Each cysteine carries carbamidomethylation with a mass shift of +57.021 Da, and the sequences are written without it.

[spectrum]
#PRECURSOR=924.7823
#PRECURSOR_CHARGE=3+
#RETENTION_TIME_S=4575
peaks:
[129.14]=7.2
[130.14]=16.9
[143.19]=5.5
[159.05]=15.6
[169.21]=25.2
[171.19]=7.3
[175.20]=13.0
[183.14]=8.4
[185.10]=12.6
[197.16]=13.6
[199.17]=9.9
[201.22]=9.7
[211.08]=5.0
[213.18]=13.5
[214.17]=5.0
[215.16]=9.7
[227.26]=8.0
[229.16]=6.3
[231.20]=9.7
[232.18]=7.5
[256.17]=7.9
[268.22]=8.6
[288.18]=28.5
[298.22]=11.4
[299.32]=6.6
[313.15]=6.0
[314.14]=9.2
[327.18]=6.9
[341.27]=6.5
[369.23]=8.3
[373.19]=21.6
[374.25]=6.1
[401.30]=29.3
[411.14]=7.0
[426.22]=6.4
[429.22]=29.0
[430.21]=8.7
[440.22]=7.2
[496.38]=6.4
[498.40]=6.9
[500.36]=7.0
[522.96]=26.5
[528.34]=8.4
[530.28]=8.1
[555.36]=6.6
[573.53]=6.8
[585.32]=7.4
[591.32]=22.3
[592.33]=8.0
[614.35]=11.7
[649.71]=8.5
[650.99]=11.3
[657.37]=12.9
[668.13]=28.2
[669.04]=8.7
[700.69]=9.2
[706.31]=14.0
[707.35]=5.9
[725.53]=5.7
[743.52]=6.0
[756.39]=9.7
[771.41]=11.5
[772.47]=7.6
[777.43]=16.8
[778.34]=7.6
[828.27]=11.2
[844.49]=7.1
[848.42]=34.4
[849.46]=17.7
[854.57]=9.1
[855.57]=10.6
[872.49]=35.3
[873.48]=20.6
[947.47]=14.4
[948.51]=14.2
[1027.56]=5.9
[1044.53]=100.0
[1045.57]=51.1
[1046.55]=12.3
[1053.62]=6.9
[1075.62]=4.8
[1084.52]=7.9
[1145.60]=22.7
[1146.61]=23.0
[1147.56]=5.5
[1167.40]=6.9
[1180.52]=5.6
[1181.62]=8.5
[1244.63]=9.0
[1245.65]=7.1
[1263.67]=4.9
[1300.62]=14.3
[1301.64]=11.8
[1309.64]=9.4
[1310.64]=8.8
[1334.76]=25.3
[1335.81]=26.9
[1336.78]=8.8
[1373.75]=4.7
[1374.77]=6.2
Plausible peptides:
#1 LRDLSWTPDTDVEVTPVAADTEEGR (confidence 0.99)
Molecular formula: C118H186N32O45 | Theoretical neutral mass: 2771.3250 Da | Explained intensity: 43% | Bonds covered: 16 of 24 | Source protein: Threonine--tRNA ligase (thrS, A0QWG2) | Residues: 49-73 | Organism: Mycolicibacterium smegmatis | Measured neutral mass: 2771.325 Da
Fragment matches:
- 175.20: y1
- 591.32: y5
- 706.31: y6
- 777.43: y7
- 848.42: y8
- 947.47: y9
- 1044.53: y10
- 522.96: y10^2
- 1145.60: y11
- 1244.63: y12
- 1373.75: y13
- 498.40: b4
- 585.32: b5
- 771.41: b6
- 872.49: b7
- 1084.52: b9
- 1300.62: b11
- 650.99: b11^2
- 700.69: b12^2
- 215.16: y2-17
- 1027.56: y10-17
- 854.57: b7-18
- 844.49: a7
- 159.05: imm W
- 592.33: y5 iso1
- 707.35: y6 iso1
- 778.34: y7 iso1
- 849.46: y8 iso1
- 873.48: b7 iso1
- 1045.57: y10 iso1
- 1245.65: y12 iso1
- 1301.64: b11 iso1

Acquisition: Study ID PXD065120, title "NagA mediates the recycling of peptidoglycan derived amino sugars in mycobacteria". The specimen is from Mycolicibacterium smegmatis. Conditions of this sample: material: whole cells; medium: Middlebrook 7H9; time: mid-exponential phase (OD600 0.8); genotype: wild type. Protein cleavage by trypsin. MS used: Orbitrap Fusion. Fragment m/z values are accurate only to about 0.5.